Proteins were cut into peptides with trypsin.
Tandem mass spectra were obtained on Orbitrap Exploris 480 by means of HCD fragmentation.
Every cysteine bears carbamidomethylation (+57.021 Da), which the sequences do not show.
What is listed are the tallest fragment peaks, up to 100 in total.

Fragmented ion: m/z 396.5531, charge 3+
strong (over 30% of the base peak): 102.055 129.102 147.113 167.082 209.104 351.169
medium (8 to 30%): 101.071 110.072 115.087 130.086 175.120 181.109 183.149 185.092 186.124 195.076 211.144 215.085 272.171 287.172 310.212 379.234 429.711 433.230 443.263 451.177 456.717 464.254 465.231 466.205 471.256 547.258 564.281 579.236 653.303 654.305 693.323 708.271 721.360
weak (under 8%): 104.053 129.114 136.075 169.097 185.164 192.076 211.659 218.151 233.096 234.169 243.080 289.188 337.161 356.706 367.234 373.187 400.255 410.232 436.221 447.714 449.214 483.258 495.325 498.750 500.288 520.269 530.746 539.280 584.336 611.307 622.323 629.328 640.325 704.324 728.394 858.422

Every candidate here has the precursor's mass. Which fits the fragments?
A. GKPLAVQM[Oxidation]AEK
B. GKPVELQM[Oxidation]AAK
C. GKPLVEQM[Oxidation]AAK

Choose C, GKPLVEQM[Oxidation]AAK. The b and y ion matches total 3 for A, 6 for B and 8 for C.

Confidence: confident
Identified fragments: y1 at 147.11, y2 at 218.15, y3 at 289.19, y4 at 436.22, y5 at 564.28, y6 at 693.32, b2 at 186.12, b5 at 495.33, y1-H2O at 129.10, y1-NH3 at 130.09, y5-NH3 at 547.26, y6-CH4SO at 629.33, y7-CH4SO at 728.39, b2-NH3 at 169.10, b4-NH3 at 379.23, imm(Q) at 101.07, imm(E) at 102.06, imm(M) at 104.05